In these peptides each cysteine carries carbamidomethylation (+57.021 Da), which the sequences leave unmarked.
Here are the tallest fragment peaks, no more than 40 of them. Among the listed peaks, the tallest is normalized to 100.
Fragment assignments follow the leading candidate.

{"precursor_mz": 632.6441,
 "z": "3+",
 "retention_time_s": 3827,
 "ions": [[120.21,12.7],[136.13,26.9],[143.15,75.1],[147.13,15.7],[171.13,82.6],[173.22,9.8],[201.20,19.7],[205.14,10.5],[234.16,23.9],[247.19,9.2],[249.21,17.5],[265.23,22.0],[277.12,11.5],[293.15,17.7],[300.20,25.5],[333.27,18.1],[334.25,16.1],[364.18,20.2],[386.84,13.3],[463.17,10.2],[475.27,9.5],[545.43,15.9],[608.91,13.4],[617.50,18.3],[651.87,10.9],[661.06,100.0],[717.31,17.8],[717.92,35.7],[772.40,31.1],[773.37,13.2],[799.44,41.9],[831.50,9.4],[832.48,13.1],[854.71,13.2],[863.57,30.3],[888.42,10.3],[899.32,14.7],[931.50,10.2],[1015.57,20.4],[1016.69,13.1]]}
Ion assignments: 147.13 is y_1 +K, 234.16 is y_2 +S, 333.27 is y_3 +V, 545.43 is y_5 +PD, 772.40 is y_7 +AR, 386.84 is y_7^2, 1015.57 is y_10 +GAD, 617.50 is y_11^2 +W[Dioxidation], 661.06 is y_12^2 +S, 717.31 is y_13^2 +L, 863.57 is y_15^2 +EY, 899.32 is y_16^2 +A, 171.13 is b_2 +VA, 300.20 is b_3 +E, 463.17 is b_4 +Y, 651.87 is y_12-H2O^2, 143.15 is a_2, 136.13 is imm. Y, 773.37 is y_7 isotope, 1016.69 is y_10 isotope
Call: VAEYLSW[Dioxidation]GADARPDVSK, probability 90%
PTMs: dioxidation on W7; Monoisotopic mass: 1894.9061 Da; Precursor error: +2.3 ppm; Bonds covered: 12 of 16; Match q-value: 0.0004; Protein: Uncharacterized protein (SPN3US_0022, G5DEB5); Neutral mass: 1894.910 Da

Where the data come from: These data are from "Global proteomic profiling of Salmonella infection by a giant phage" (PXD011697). Organism: Salmonella phage SPN3US. The study asks whether mass spectrometry can characterise the proteome of the giant Salmonella phage SPN3US during liquid infection of Salmonella Typhimurium. Cultures were infected with phage or mock-infected with buffer and sampled at several time points after infection. Whole-cell proteins were separated by SDS-PAGE and each lane was cut into slices for LC-MS/MS. Sample conditions: material: cells; medium: M9CA medium with glucose. The protease used was trypsin. Data were collected on Orbitrap Fusion Lumos. Fragment tolerance: 0.5 m/z.